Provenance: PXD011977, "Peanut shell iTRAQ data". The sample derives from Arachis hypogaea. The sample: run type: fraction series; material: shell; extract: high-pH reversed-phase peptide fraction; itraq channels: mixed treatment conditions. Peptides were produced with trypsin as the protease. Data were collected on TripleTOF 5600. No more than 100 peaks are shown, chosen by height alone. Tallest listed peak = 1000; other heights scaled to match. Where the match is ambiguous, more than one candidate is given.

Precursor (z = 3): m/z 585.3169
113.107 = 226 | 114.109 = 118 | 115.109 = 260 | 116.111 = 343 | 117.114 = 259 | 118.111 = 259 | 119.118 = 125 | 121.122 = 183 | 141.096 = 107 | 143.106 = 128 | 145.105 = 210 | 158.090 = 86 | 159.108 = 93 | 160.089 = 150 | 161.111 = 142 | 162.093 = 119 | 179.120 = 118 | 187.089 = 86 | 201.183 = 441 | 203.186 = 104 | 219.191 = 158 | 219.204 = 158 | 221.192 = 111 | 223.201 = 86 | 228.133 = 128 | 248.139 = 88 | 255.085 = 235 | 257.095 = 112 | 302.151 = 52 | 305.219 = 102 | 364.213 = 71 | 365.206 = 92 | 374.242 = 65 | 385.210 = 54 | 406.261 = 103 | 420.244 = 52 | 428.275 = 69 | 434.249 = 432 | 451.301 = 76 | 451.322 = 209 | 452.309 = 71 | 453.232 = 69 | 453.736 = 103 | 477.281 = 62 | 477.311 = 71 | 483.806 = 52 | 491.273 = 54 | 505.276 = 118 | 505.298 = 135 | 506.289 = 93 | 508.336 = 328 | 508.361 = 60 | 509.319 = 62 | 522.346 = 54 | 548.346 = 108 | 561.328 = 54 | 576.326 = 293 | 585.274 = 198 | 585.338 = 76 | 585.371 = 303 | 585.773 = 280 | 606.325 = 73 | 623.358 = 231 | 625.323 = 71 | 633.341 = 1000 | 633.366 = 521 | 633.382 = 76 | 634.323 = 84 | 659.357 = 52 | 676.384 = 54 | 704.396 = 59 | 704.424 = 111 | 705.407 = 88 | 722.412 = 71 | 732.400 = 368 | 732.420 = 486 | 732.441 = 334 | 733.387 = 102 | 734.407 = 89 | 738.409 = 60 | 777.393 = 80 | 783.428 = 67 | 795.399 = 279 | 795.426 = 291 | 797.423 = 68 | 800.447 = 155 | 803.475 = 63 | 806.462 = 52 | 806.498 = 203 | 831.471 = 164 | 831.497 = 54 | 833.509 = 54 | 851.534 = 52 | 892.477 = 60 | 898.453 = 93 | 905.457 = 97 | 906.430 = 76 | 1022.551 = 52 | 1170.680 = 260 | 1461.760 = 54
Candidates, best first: {"[+304.2054]-EAAGVVQGDDGK[+304.2054]": 0.99}
Modifications: an iTRAQ 8-plex tag on the N-terminus and an iTRAQ 8-plex tag on K12; Monoisotopic mass: 1752.9468 Da
Annotation:
| m/z | ion |
|---|---|
| 451.322 | y_1 |
| 508.336 | y_2 |
| 623.358 | y_3 |
| 738.409 | y_4 |
| 795.426 | y_5 |
| 1022.551 | y_7 |
| 434.249 | b_1 |
| 505.298 | b_2 |
| 576.326 | b_3 |
| 633.341 | b_4 |
| 732.420 | b_5 |
| 831.497 | b_6 |
| 777.393 | y_5-H2O |
| 905.457 | y_6-H2O |
| 906.430 | y_6-NH3 |
| 453.232 | y_6-H2O²⁺ |
| 453.736 | y_6-NH3²⁺ |
| 406.261 | a_1 |
| 548.346 | a_3 |
| 704.424 | a_5 |
| 228.133 | internal-AGV |
| 113.107 | reporter |
| 114.109 | reporter |
| 115.109 | reporter |
| 116.111 | reporter |
| 117.114 | reporter |
| 118.111 | reporter |
| 119.118 | reporter |
| 121.122 | reporter |